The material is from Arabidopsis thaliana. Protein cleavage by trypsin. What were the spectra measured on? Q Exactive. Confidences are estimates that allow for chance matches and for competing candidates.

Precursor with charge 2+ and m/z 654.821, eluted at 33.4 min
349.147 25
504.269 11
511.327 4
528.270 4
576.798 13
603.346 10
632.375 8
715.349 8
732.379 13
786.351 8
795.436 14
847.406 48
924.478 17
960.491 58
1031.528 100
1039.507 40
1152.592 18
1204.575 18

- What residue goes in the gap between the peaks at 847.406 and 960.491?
  The step is 113.085; leucine or isoleucine (L/I) has residue mass 113.084 and matches it.

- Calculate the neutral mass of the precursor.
  1307.627 Da, i.e. (m/z − 1.00728) × 2.

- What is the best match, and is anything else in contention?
  NYALDEVEEVK 99%

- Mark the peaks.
  349.147,b3
504.269,y4
715.349,y6-NH3
732.379,y6
847.406,y7
960.491,y8
1031.528,y9

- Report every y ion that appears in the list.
  y4, y6, y7, y8 and y9.

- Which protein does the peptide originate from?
  Photosystem I reaction center subunit IV B, chloroplastic (PSAE2, Q9S714), residues 135 to 145 (shared; other genes: 2).

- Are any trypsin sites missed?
  There are none.

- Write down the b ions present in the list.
  b3.